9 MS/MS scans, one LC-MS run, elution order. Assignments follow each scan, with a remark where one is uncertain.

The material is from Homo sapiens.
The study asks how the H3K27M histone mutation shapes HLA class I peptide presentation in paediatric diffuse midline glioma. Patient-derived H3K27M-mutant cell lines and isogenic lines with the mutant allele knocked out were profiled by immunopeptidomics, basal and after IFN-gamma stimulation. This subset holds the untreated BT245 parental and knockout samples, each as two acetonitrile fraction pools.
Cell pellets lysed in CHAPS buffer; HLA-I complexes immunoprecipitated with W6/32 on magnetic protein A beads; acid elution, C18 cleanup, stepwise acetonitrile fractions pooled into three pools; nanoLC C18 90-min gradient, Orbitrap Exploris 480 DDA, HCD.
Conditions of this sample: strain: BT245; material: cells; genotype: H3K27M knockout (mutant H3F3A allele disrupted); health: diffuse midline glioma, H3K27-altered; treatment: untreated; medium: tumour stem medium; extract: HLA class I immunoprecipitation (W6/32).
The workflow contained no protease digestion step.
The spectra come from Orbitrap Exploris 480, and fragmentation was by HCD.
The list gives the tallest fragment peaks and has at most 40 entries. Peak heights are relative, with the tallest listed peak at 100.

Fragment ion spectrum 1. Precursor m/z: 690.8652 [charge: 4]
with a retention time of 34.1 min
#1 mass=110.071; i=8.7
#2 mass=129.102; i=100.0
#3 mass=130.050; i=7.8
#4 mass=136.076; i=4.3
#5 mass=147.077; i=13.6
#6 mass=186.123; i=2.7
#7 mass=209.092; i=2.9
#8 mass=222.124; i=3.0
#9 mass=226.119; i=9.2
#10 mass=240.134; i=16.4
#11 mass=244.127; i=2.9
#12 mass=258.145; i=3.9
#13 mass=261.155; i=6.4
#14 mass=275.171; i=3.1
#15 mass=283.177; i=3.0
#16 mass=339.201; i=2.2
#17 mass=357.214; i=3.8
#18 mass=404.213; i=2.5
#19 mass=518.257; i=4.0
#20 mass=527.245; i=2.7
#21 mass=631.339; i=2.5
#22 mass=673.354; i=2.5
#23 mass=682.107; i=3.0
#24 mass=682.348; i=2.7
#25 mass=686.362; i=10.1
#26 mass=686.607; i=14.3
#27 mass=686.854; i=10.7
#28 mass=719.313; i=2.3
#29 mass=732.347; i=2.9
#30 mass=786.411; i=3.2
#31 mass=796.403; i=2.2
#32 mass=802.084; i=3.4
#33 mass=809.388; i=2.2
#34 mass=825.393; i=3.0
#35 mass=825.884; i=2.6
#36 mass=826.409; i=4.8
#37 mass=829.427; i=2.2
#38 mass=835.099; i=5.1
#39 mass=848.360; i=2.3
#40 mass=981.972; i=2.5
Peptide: EKVAEKLEALSVKEETKEDAEEKQ
Probability correct: 90%
Mass error: +8.7 ppm
Observed mass: 2759.432 Da
Peak labels: 130.050 y1-NH3 | 147.077 y1 | 240.134 b2-H2O | 258.145 b2 | 275.171 y2 | 339.201 b3-H2O | 357.214 b3 | 404.213 y3 | 686.362 prec-H2O(4+) | 686.607 prec-NH3(4+) | 686.854 prec-NH3(4+) isotope | 719.313 y6 | 732.347 y12(2+) | 786.411 b21(3+) | 802.084 y21(3+) | 825.393 y14(2+) | 829.427 b22(3+) | 835.099 y22(3+) | 848.360 y7 | 981.972 y17(2+)

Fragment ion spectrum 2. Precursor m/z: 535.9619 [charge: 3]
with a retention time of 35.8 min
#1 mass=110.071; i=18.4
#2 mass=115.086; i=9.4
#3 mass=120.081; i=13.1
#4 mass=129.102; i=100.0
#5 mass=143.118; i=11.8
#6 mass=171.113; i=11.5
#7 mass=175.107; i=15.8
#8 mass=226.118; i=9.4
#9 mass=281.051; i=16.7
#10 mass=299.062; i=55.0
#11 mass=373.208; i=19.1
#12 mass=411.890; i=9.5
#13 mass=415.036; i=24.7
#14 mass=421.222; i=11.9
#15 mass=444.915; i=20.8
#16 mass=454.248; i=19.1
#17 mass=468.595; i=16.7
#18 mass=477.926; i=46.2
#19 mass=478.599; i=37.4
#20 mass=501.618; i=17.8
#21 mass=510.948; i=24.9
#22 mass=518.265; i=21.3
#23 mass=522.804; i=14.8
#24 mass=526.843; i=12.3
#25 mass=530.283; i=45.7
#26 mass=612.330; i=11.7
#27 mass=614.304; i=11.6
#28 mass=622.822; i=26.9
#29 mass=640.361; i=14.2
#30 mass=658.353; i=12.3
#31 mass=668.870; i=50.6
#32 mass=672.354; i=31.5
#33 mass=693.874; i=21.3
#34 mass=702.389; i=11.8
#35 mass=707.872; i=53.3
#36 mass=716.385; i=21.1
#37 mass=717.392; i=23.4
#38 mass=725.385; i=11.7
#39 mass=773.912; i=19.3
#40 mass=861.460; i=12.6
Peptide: RFAVRDMRQTVAVG
Probability correct: 60%
Observed mass: 1604.864 Da
Peak labels: 120.081 imm F | 175.107 y2 | 373.208 b6(2+) | 530.283 prec-NH3(3+) | 622.822 b10-NH3(2+) | 672.354 b11-NH3(2+) | 707.872 b12-NH3(2+) | 716.385 b12(2+) | 725.385 y13(2+) | 861.460 y8

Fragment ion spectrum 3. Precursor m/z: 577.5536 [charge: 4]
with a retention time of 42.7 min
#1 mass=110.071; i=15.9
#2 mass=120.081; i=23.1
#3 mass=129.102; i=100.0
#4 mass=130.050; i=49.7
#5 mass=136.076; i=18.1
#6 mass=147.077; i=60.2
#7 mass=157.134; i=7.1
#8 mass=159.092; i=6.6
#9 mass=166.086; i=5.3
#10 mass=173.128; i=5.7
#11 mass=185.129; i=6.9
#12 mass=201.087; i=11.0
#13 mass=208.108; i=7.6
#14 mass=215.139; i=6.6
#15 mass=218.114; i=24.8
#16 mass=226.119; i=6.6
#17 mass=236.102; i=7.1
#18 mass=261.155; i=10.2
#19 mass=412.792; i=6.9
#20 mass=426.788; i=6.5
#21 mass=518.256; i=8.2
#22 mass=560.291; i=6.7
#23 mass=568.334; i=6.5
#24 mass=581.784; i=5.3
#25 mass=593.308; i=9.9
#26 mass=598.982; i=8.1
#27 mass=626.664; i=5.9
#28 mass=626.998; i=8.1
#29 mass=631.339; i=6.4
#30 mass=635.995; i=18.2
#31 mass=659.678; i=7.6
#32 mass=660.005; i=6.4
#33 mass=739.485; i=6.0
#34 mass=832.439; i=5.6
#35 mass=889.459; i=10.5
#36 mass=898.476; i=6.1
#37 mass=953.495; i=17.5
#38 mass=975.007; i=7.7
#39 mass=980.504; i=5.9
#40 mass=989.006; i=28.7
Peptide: IEKRIVITGDGDIDHDQALAQ
Probability correct: 90%
Mass error: -0.6 ppm
Observed mass: 2306.185 Da
Peak labels: 110.071 imm H | 130.050 y1-NH3 | 147.077 y1 | 157.134 internal-AL-CO | 185.129 internal-AL | 201.087 y2-NH3 | 215.139 a2 | 218.114 y2 | 426.788 b7(2+) | 593.308 b16(3+) | 635.995 b17(3+) | 659.678 b18(3+) | 739.485 b6 | 889.459 b16(2+) | 953.495 b17(2+) | 989.006 b18(2+)

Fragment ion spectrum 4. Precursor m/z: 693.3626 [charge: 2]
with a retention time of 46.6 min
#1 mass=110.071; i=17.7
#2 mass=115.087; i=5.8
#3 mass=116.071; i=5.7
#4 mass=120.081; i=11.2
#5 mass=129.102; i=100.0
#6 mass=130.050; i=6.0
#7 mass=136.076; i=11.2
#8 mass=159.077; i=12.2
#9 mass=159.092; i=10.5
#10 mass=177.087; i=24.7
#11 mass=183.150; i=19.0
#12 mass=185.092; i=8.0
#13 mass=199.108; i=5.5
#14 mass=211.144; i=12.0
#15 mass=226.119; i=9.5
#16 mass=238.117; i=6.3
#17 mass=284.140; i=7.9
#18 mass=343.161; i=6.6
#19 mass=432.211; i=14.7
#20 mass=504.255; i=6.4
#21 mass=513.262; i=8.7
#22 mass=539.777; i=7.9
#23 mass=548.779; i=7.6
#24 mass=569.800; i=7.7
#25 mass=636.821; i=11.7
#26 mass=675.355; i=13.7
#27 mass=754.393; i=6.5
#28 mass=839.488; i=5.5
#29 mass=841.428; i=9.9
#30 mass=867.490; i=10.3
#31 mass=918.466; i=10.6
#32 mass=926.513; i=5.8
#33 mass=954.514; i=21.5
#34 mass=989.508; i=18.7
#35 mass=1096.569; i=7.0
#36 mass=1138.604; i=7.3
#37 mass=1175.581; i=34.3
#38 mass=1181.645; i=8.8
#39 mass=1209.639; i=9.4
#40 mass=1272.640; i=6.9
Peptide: LPWASRGVSPSASA
Probability correct: 99%
Mass error: +0.5 ppm
Observed mass: 1384.711 Da
Peak labels: 159.077 y2-H2O | 159.092 imm W | 177.087 y2 | 183.150 a2 | 185.092 internal-SP | 211.144 b2 | 284.140 internal-PW | 343.161 internal-SPSA | 432.211 y5 | 569.800 b11(2+) | 636.821 y13(2+) | 839.488 a8 | 867.490 b8 | 918.466 y10 | 954.514 b9 | 989.508 y11 | 1138.604 b11 | 1175.581 y12 | 1181.645 a12 | 1209.639 b12 | 1272.640 y13

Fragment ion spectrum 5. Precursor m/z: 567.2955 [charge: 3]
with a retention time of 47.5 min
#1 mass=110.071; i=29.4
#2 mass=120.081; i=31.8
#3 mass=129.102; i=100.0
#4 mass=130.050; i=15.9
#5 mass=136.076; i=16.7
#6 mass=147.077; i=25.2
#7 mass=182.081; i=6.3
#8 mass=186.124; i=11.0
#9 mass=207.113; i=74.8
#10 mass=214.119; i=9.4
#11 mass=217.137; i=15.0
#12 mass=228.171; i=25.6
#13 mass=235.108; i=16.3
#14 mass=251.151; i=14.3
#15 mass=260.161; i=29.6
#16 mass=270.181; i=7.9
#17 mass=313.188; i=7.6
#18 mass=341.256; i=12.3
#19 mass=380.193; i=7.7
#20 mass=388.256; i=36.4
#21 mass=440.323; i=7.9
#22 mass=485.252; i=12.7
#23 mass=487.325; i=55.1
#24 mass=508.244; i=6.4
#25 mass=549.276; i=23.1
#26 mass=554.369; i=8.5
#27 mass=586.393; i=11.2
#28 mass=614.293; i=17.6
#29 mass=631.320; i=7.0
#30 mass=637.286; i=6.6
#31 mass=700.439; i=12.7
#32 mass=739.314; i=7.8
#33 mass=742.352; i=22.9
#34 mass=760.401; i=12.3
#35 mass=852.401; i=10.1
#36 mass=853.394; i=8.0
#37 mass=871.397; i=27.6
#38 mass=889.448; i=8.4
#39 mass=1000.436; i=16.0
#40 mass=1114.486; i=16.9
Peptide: SFLHEQEENVVKIQ
Probability correct: 99%
Mass error: +4.1 ppm
Observed mass: 1698.865 Da
Peak labels: 110.071 imm H | 120.081 imm F | 130.050 y1-NH3 | 147.077 y1 | 186.124 internal-NV-CO | 207.113 a2 | 214.119 internal-NV | 228.171 internal-VK | 235.108 b2 | 251.151 internal-LH | 260.161 y2 | 313.188 internal-NVV | 341.256 internal-VKI | 380.193 internal-LHE | 388.256 y3 | 440.323 internal-VVKI | 485.252 b4 | 487.325 y4 | 586.393 y5 | 614.293 b5 | 700.439 y6 | 742.352 b6 | 871.397 b7 | 1000.436 b8 | 1114.486 b9

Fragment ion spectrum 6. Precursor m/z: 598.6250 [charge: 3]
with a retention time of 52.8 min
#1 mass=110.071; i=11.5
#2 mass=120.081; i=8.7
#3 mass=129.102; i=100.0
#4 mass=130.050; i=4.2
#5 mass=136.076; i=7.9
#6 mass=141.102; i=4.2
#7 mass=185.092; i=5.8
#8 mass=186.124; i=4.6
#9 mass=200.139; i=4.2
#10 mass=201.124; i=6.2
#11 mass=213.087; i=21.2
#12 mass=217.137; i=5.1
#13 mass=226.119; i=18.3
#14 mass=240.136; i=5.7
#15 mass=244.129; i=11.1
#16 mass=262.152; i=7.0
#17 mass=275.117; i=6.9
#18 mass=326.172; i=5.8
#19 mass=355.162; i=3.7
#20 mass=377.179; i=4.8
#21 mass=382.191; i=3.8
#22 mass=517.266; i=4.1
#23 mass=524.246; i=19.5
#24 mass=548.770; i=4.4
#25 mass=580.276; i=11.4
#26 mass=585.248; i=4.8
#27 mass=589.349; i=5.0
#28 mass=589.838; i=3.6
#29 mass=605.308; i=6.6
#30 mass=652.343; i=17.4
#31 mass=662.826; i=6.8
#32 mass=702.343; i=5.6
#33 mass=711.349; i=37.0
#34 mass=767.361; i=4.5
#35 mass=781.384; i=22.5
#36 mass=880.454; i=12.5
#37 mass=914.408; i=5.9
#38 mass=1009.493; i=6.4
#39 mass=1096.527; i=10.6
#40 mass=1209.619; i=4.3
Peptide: [Acetyl]-SDKPDLSEVEKFDRS
Probability correct: 99%
Mass error: +2.9 ppm
Observed mass: 1792.853 Da
Peak labels: 120.081 imm F | 130.050 b1 | 185.092 internal-PD-CO | 201.124 internal-LS | 213.087 internal-PD | 244.129 internal-DK | 262.152 y2 | 326.172 internal-PDL | 355.162 b3-H2O | 377.179 y3 | 382.191 y6-H2O(2+) | 517.266 y13(3+) | 524.246 y4 | 548.770 y9(2+) | 585.248 b5 | 605.308 y10(2+) | 652.343 y5 | 662.826 y11(2+) | 702.343 y12-H2O(2+) | 711.349 y12(2+) | 767.361 b7-H2O | 781.384 y6 | 880.454 y7 | 914.408 b8 | 1009.493 y8 | 1096.527 y9 | 1209.619 y10

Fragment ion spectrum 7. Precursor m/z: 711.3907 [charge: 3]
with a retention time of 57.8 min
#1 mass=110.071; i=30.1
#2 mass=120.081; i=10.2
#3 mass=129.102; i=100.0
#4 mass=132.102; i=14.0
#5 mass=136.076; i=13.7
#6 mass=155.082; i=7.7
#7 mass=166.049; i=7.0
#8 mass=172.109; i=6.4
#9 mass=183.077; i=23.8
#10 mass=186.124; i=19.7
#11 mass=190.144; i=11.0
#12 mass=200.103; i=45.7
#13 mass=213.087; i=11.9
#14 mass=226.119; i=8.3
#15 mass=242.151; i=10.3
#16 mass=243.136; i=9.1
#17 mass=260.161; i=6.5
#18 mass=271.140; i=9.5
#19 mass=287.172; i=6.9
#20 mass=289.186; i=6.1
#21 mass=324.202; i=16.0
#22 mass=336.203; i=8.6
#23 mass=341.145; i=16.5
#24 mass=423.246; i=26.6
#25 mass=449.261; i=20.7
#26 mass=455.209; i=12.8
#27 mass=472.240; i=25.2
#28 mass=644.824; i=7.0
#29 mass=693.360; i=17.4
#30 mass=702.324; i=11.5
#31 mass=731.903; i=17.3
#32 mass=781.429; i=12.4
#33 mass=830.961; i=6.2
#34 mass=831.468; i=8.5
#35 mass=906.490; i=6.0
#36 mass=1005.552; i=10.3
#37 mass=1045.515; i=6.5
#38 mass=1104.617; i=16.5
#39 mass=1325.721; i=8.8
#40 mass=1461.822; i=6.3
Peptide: AQATGKPPQYIAVHVVPDQL
Probability correct: 90%
Mass error: +3.6 ppm
Observed mass: 2131.150 Da
Peak labels: 110.071 imm H | 132.102 y1 | 136.076 imm Y | 172.109 a2 | 183.077 b2-NH3 | 200.103 b2 | 242.151 y2-H2O | 243.136 y2-NH3 | 260.161 y2 | 271.140 b3 | 287.172 internal-TGK | 336.203 internal-VHV | 341.145 internal-PDQ | 455.209 y4-NH3 | 472.240 y4 | 781.429 b15(2+) | 830.961 b16(2+) | 831.468 b16(2+) isotope | 1325.721 b13

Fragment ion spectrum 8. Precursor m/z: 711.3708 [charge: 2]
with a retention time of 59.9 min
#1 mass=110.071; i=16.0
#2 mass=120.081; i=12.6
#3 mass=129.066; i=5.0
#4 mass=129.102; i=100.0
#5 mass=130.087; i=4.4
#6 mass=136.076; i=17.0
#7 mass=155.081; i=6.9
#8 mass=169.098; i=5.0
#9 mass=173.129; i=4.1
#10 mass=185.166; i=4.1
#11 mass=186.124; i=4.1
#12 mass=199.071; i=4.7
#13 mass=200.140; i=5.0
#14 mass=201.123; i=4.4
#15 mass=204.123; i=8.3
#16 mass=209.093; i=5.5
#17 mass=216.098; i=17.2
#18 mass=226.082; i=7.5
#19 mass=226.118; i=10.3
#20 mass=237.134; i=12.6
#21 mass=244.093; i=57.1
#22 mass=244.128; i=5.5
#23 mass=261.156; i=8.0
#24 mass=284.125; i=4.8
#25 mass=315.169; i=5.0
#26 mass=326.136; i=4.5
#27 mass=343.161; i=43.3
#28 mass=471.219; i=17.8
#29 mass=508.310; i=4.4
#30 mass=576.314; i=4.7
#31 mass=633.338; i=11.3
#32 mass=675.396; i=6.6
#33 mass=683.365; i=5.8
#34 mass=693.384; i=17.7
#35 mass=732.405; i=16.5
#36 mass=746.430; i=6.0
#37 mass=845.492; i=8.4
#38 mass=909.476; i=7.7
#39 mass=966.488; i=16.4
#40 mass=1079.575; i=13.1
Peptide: NEVIGPELVHVSE
Probability correct: 99%
Mass error: +5.1 ppm
Observed mass: 1420.727 Da
Peak labels: 110.071 imm H | 155.081 internal-GP | 216.098 a2 | 226.082 b2-H2O | 237.134 internal-VH | 244.093 b2 | 284.125 internal-GPE | 315.169 a3 | 326.136 b3-NH3 | 343.161 b3 | 471.219 y4 | 576.314 internal-PELVH | 683.365 y6 | 909.476 y8 | 966.488 y9 | 1079.575 y10

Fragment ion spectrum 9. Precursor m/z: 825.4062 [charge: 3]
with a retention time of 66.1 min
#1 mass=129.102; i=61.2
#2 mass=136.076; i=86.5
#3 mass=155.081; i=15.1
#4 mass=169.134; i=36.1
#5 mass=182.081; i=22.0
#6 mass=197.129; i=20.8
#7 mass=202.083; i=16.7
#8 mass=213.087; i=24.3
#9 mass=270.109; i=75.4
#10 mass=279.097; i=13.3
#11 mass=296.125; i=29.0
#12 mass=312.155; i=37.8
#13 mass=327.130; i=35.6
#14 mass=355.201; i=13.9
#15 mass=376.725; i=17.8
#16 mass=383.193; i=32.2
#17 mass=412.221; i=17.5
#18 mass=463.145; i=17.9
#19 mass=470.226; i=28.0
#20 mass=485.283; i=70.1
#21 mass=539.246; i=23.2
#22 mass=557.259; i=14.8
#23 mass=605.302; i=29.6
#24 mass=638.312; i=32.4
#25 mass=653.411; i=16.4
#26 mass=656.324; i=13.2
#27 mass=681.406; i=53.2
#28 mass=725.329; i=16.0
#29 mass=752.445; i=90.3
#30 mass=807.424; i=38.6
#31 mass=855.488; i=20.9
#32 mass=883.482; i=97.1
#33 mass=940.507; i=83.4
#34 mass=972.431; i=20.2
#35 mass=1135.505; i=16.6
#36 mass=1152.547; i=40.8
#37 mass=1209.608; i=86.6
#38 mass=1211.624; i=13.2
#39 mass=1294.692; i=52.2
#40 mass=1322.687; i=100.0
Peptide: RTVQPVAMGPDGLPVDASSVSNNY
Probability correct: 90%
Mass error: +2.4 ppm
Observed mass: 2473.197 Da
Peak labels: 136.076 imm Y | 155.081 internal-GP | 169.134 internal-PV-CO | 182.081 y1 | 197.129 internal-PV | 202.083 internal-SN | 213.087 internal-PD | 270.109 internal-GPD | 279.097 y2-NH3 | 296.125 y2 | 312.155 internal-PVD | 327.130 internal-GPDG | 376.725 b7(2+) | 383.193 internal-PDGL | 470.226 internal-PVDAS | 485.283 b4 | 557.259 internal-PVDASS | 605.302 b12(2+) | 653.411 a6 | 681.406 b6 | 752.445 b7 | 855.488 a8 | 883.482 b8 | 940.507 b9 | 1209.608 b12 | 1294.692 a13 | 1322.687 b13